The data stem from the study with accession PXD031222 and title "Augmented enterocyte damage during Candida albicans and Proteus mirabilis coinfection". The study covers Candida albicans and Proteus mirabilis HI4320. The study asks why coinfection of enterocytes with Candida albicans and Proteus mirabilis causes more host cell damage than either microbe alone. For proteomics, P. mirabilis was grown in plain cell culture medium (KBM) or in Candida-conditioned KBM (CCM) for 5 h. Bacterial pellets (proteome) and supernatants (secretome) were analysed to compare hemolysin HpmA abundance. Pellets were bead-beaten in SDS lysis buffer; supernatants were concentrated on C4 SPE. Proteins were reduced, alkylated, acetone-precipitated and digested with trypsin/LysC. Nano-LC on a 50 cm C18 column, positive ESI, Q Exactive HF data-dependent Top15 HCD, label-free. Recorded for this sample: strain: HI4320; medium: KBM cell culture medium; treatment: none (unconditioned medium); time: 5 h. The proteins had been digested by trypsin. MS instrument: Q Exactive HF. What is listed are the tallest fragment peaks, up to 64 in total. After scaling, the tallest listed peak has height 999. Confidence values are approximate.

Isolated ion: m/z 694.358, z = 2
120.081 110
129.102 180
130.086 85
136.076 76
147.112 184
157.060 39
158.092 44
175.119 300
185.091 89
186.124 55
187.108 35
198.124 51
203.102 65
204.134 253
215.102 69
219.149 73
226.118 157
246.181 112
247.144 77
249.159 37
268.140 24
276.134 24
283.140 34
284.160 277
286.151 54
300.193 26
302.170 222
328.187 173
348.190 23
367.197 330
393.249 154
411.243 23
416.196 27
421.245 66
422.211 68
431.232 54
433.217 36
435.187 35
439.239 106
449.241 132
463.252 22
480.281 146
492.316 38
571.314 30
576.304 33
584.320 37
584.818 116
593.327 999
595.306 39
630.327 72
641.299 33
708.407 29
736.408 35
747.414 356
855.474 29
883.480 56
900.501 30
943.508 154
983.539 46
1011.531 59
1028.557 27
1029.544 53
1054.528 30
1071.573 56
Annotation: 175.12 is y1 +R; 747.41 is y6; 593.33 is y10²⁺; 641.30 is b6; 158.09 is y1-NH3; 286.15 is y2-NH3; 433.22 is y3-NH3; 943.51 is y8-NH3; 1071.57 is y9-NH3; 584.32 is y10-H2O²⁺; 584.82 is y10-NH3²⁺; 283.14 is int PQG; 348.19 is int TVF; 439.24 is int PQGR; 120.08 is imm F
Call: SDPQGRPTVFQR
Confidence: good, 90%
Molecular formula: C59H94N20O19
Matched intensity: 38%
Bond coverage: 3 of 11
Protein match: Pseudouridine synthase (rluB, B4EW31)
Residues: 89-100
Protein's organism: Proteus mirabilis
Precursor neutral mass: 1386.701 Da